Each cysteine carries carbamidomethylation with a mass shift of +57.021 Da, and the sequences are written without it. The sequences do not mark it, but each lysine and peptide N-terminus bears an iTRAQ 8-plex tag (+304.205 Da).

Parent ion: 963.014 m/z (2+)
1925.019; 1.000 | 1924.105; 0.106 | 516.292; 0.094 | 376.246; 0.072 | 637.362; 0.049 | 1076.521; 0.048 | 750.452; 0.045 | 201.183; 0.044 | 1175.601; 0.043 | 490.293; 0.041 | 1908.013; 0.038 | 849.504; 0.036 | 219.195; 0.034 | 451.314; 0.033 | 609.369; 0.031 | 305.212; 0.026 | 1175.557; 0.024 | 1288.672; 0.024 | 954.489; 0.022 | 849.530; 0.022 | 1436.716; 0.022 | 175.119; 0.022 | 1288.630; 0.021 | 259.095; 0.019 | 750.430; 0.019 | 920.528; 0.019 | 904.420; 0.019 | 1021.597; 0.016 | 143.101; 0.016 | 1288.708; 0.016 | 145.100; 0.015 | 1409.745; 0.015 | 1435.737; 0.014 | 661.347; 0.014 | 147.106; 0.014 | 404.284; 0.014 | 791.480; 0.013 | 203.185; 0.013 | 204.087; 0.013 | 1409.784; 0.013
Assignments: p 1925.019; y4 516.292; b1 376.246; b3 637.362; y9 1076.521; b4 750.452; y10 1175.601; b2 490.293; b5 849.504; a3 609.369; whole tag 305.212; y11 1288.672; p-NH3++ 954.489; y1 175.119; y7 904.420; b7 1021.597; b10 1409.745; y12 1435.737
Possible peptides:
- ANFLVATSWDNQVR	99%
PTMs: only the fixed ones
Elemental formula: C79[13C]7H133N24[15N]O25
Explained intensity: 75%
Precursor neutral mass: 1924.013 Da
Order not shown by the fragments: A6-T7, S8-D10, N11-V13

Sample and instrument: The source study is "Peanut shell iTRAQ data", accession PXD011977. Origin (species): Arachis hypogaea. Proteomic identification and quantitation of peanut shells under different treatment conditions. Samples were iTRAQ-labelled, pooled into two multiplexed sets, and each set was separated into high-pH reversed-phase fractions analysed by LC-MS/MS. Sample details: run type: fraction series; material: shell; extract: high-pH reversed-phase peptide fraction; itraq channels: mixed treatment conditions. The proteins underwent trypsin digestion. Source instrument: TripleTOF 5600.